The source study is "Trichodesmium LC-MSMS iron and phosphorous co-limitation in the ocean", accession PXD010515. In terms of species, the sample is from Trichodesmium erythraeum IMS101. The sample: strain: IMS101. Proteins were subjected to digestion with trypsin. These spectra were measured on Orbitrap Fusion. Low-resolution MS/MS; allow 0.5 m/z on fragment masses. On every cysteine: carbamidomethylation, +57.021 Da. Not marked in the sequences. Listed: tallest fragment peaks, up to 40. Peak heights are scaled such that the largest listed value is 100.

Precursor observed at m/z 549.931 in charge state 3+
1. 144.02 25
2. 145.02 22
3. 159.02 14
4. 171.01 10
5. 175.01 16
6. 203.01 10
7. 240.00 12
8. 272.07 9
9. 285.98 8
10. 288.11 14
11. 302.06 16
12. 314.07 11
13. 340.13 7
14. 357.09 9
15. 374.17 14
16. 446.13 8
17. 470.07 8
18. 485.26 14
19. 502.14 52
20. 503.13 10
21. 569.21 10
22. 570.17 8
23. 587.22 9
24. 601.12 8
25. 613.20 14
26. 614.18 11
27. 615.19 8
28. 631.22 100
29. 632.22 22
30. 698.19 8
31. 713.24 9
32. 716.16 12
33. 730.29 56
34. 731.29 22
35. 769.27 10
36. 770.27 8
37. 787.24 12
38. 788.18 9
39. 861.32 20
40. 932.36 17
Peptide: TADWLEAMVEQAQR (confidence 0.99)
PTMs: none
Formula: C70H110N20O24S
Explained intensity: 70%
Bonds covered: 9 of 13
Protein's organism: Trichodesmium erythraeum
Neutral mass: 1646.771 Da
Order not shown by the fragments: T1-D3, W4-L5, A12-Q13
Peaks accounted for:
1. 144.02 25 (?)
2. 145.02 22 (?)
3. 159.02 14 (imm W)
4. 171.01 10 (?)
5. 175.01 16 (y1)
6. 203.01 10 (?)
7. 240.00 12 (?)
8. 272.07 9 (?)
9. 285.98 8 (y2-NH3)
10. 288.11 14 (b3)
11. 302.06 16 (?)
12. 314.07 11 (?)
13. 340.13 7 (?)
14. 357.09 9 (y3-NH3)
15. 374.17 14 (y3)
16. 446.13 8 (a4)
17. 470.07 8 (?)
18. 485.26 14 (?)
19. 502.14 52 (y4)
20. 503.13 10 (y4+i)
21. 569.21 10 (b5-H2O)
22. 570.17 8 (?)
23. 587.22 9 (b5)
24. 601.12 8 (?)
25. 613.20 14 (y5-H2O)
26. 614.18 11 (?)
27. 615.19 8 (?)
28. 631.22 100 (y5)
29. 632.22 22 (y5+i)
30. 698.19 8 (b6-H2O)
31. 713.24 9 (y6-NH3)
32. 716.16 12 (b6)
33. 730.29 56 (y6)
34. 731.29 22 (y6+i)
35. 769.27 10 (b7-H2O)
36. 770.27 8 (?)
37. 787.24 12 (b7)
38. 788.18 9 (?)
39. 861.32 20 (y7)
40. 932.36 17 (y8)